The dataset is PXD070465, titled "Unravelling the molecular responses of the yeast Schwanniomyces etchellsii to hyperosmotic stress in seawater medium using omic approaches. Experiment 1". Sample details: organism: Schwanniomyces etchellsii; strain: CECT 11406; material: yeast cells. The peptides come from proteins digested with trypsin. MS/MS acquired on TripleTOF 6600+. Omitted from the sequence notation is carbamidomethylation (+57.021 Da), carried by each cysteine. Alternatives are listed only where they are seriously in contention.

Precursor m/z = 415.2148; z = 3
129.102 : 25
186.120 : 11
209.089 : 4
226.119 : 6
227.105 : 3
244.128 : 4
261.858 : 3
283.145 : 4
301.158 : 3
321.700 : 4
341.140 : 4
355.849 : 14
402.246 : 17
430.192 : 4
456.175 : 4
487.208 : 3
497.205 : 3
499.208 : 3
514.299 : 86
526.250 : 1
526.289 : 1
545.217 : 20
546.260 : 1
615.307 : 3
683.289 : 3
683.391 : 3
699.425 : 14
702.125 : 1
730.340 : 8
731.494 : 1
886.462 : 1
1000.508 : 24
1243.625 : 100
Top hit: DKDADGKPLER (99%)
Formula: C51H86N16O20; Theoretical neutral mass: 1242.6204 Da
Assignments:
ion	m/z
prec	1243.625
y4	514.299
y9	1000.508
b5	545.217
y6	699.425
b7	730.340
b2-H2O	226.119
b2	244.128
y5++	321.700
b3-H2O	341.140
b4	430.192
b2-NH3	227.105
b10-H2O++	526.250